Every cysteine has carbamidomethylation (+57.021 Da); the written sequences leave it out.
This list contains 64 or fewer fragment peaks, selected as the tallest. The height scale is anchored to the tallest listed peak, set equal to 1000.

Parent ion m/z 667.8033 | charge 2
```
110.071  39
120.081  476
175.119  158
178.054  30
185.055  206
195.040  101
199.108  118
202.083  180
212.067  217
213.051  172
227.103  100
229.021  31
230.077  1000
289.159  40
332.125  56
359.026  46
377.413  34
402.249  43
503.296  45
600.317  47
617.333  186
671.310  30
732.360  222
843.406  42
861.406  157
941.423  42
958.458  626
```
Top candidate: DNFPEDNTINR
Assignment confidence: confident, 99%
Next best: none
Mass error: +1.6 ppm | Bond coverage: 9 of 10 | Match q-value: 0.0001 | Observed mass: 1333.592 Da | Stretches of unproven order: D1-N2
Ions assigned: b2 230.077; y8 958.458; Imm-F 120.081; y6 732.360; b2-H2O 212.067; y5 617.333; a2 202.083; b2-NH3 213.051; y1 175.119; y7 861.406; PE-CO internal 199.108; PE internal 227.103; y5-NH3 600.317; y4 503.296; y3 402.249; y7-H2O 843.406; y8-NH3 941.423; y2 289.159

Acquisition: Species sampled: Microbacterium sp. LEw-1055. Experimental condition: strain: Viu22. Peptides were generated by digestion with trypsin. Spectra were acquired on Q Exactive HF.